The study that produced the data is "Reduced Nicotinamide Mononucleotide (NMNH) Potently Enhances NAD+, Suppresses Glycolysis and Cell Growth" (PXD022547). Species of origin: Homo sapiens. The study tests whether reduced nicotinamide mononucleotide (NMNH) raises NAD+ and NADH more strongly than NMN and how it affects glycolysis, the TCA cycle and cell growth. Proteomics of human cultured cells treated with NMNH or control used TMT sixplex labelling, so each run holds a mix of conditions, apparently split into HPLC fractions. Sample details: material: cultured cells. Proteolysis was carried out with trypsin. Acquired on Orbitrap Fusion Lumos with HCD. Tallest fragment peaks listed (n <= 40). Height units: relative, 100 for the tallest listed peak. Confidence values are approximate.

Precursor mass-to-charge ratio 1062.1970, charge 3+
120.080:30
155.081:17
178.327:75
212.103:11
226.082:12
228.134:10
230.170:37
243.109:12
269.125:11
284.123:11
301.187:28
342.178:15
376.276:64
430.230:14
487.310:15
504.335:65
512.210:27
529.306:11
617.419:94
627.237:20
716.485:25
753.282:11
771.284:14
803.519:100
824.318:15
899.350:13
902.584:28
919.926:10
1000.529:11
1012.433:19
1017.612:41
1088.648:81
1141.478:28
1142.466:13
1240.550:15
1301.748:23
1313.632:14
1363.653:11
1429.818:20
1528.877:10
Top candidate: [Acetyl]-SEPGGGGGEDGSAGLEVSAVQNVADVSVLQK[TMT6plex]
Estimated probability: 90%
Modified residues: acetylation on the N-terminus and a TMT 6/10/11-plex tag on K31 | Calculated monoisotopic mass: 3183.5734 Da | Error: -1.3 ppm | Matched intensity: 64% | Cleavages seen: 11 of 30 | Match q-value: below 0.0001 | Neutral mass: 3183.569 Da | Stretches of unproven order: S1-A19, N22-V23
Fragment ions: 155.081 is internal-PG, 212.103 is internal-PGG, 228.134 is internal-VQ, 230.170 is cleaved tag, 243.109 is internal-QN, 269.125 is internal-PGGG, 284.123 is internal-EPG, 342.178 is internal-VQN, 376.276 is y1, 487.310 is y2-NH3, 504.335 is y2, 617.419 is y3, 716.485 is y4, 803.519 is y5, 902.584 is y6, 1017.612 is y7, 1088.648 is y8, 1301.748 is y10, 1429.818 is y11, 1528.877 is y12